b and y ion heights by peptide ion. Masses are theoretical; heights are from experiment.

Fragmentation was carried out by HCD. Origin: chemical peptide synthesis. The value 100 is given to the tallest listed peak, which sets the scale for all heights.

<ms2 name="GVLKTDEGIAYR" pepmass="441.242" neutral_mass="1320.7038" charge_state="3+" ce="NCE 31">
<mass_to_charge>157.097 175.119 205.113 261.655 270.181 338.182 409.219 522.303 526.772 574.303 579.325 583.314 614.351 708.367 743.393 800.415 823.394 924.442</mass_to_charge>
<abundance>11 20 3 2 2 20 100 11 14 6 23 13 6 7 2 16 6 23</abundance>
<annotation>"b2" "y1" "y3(2+)" "y4(2+)" "b3" "y2" "y3" "y4" "y9(2+)" "b11(2+)" "y5" "y10(2+)" "b6" "y6" "b7" "b8" "y7" "y8"</annotation>
</ms2>

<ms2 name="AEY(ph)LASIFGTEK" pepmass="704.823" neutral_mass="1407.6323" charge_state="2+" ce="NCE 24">
<mass_to_charge>147.113 201.087 276.155 377.203 434.225 444.117 557.201 581.293 604.784 628.238 669.305 694.377 715.270 781.409 828.354 852.446 965.530 975.422 1208.560 1262.534</mass_to_charge>
<abundance>5 44 6 5 33 92 55 75 8 42 20 28 11 100 8 93 53 6 68 2</abundance>
<annotation>"y1" "b2" "y2" "y3" "y4" "b3" "b4" "y5" "y10(2+)" "b5" "y11(2+)" "y6" "b6" "y7" "b7" "y8" "y9" "b8" "y10" "b11"</annotation>
</ms2>

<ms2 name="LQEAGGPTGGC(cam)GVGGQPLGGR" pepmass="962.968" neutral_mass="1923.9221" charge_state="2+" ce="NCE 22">
<mass_to_charge>175.119 232.140 242.150 289.162 371.193 402.246 442.230 499.299 556.273 627.357 684.379 685.336 713.846 741.400 742.357 754.373 777.876 811.394 840.469 842.397 868.416 897.490 906.426 1028.447 1057.521 1085.468 1114.542 1171.564 1184.536 1241.558 1272.611 1298.579 1369.664 1426.638 1483.707 1554.744 1636.775 1683.787 1693.796 1750.818</mass_to_charge>
<abundance>5 7 21 40 17 2 18 100 19 9 13 13 18 66 26 17 42 8 6 67 6 25 11 11 11 5 21 36 39 6 2 7 38 86 44 15 21 12 5 4</abundance>
<annotation>"y1" "y2" "b2" "y3" "b3" "y4" "b4" "y5" "b6" "y6" "y7" "y15(2+)" "y16(2+)" "y8" "y17(2+)" "b8" "y18(2+)" "b9" "y9" "y19(2+)" "b10" "y10" "y20(2+)" "b11" "y11" "b12" "y12" "y13" "b13" "b14" "y14" "b15" "y15" "b16" "y17" "y18" "b18" "y19" "b19" "b20"</annotation>
</ms2>

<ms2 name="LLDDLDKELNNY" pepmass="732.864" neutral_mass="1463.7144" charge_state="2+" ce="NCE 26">
<mass_to_charge>182.081 227.175 296.124 342.202 410.167 457.229 471.743 523.251 528.285 570.313 585.306 642.328 652.294 676.322 685.340 780.389 813.435 895.416 942.478 1008.500 1055.562 1123.527 1169.605 1238.554 1283.648 1351.638</mass_to_charge>
<abundance>21 97 56 34 20 48 2 7 3 19 19 35 4 5 18 18 8 43 31 21 49 22 49 100 9 7</abundance>
<annotation>"y1" "b2" "y2" "b3" "y3" "b4" "b8(2+)" "y4" "b9(2+)" "b5" "b10(2+)" "b11(2+)" "y5" "y11(2+)" "b6" "y6" "b7" "y7" "b8" "y8" "b9" "y9" "b10" "y10" "b11" "y11"</annotation>
</ms2>

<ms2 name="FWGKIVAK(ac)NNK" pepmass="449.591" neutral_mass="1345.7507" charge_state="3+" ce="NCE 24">
<mass_to_charge>147.113 261.156 308.674 334.155 358.208 366.216 375.199 414.751 478.798 507.309 519.271 545.304 600.348 616.341 632.355 715.410 731.424 828.494</mass_to_charge>
<abundance>1 1 2 15 1 2 5 1 4 100 1 8 71 22 3 21 1 16</abundance>
<annotation>"y1" "y2" "y5(2+)" "b2" "y6(2+)" "b6(2+)" "y3" "y7(2+)" "y8(2+)" "y9(2+)" "b4" "y4" "y10(2+)" "y5" "b5" "y6" "b6" "y7"</annotation>
</ms2>

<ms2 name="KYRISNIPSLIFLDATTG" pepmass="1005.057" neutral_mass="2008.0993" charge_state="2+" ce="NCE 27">
<mass_to_charge>177.087 278.135 292.166 349.172 448.267 464.199 561.351 577.283 586.843 643.385 648.383 716.919 724.351 762.426 773.461 830.975 837.435 866.493 875.510 917.017 967.541 972.562 1059.595 1134.604 1172.679 1285.763 1432.831 1545.915</mass_to_charge>
<abundance>7 8 2 2 4 5 3 9 19 34 2 44 18 10 44 100 5 71 75 85 36 5 4 24 17 33 7 2</abundance>
<annotation>"y2" "y3" "b2" "y4" "b3" "y5" "b4" "y6" "b10(2+)" "b11(2+)" "b5" "b12(2+)" "y7" "b6" "b13(2+)" "b14(2+)" "y8" "b15(2+)" "b7" "b16(2+)" "b17(2+)" "b8" "b9" "y11" "b10" "b11" "b12" "b13"</annotation>
</ms2>

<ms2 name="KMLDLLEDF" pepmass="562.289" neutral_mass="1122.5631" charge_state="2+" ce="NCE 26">
<mass_to_charge>166.086 260.143 281.113 373.227 410.156 488.254 523.240 601.338 714.422 843.464 958.491</mass_to_charge>
<abundance>82 4 86 12 13 17 6 45 73 84 100</abundance>
<annotation>"y1" "b2" "y2" "b3" "y3" "b4" "y4" "b5" "b6" "b7" "b8"</annotation>
</ms2>

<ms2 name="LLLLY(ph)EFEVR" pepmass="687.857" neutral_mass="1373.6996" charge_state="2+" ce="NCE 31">
<mass_to_charge>175.119 227.175 274.187 340.259 403.230 453.344 518.231 550.298 574.773 631.315 679.341 922.371 1035.455 1148.539 1261.623</mass_to_charge>
<abundance>13 96 18 27 8 1 33 16 50 2 21 100 91 74 5</abundance>
<annotation>"y1" "b2" "y2" "b3" "y3" "b4" "y7(2+)" "y4" "y8(2+)" "y9(2+)" "y5" "y6" "y7" "y8" "y9"</annotation>
</ms2>